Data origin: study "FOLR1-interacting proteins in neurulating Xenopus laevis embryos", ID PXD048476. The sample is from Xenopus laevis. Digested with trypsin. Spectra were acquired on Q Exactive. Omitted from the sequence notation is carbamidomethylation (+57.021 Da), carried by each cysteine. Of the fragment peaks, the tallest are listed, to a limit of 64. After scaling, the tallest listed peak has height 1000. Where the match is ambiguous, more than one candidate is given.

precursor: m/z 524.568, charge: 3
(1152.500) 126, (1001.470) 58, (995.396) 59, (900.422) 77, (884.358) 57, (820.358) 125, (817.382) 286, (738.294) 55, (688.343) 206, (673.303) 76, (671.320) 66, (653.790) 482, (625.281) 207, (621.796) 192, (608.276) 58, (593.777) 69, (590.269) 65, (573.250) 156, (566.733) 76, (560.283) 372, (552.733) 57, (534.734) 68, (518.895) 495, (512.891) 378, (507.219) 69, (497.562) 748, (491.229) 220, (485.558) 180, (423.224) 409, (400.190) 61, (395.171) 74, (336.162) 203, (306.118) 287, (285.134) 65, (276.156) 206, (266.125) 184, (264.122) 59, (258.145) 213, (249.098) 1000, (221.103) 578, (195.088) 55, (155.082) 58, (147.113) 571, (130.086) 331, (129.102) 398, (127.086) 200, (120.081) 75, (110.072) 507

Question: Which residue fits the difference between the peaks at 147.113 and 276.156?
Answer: The peaks are 129.043 apart, matching glutamate (E) with residue mass 129.043.

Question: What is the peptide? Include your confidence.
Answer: QHGPSTM(+15.99)EQHFEK (confidence 99%)

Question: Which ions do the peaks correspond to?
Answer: H immonium at 110.072, F immonium at 120.081, internal GP-CO at 127.086, y1-H2O at 129.102, y1-NH3 at 130.086, y1 at 147.113, internal GP at 155.082, internal HG at 195.088, b2-NH3 at 249.098, y2-H2O at 258.145, b2 at 266.125, y2 at 276.156, internal HF at 285.134, b3-NH3 at 306.118, y5-NH3^2+ at 336.162, internal EQH at 395.171, y6-H2O^2+ at 400.190, y3 at 423.224, parent-NH3^3+ at 518.895, y4 at 560.283, b10-NH3^2+ at 566.733, b6-H2O at 590.269, b6 at 608.276, y11-CH4SO^2+ at 621.796, y10^2+ at 625.281, y11^2+ at 653.790, y5-NH3 at 671.320, y5 at 688.343, b7-NH3 at 738.294, y6 at 817.382, b8-CH4SO at 820.358, b8 at 884.358, y7-CH4SO at 900.422, b9-NH3 at 995.396, y8-CH4SO at 1001.470, y9 at 1152.500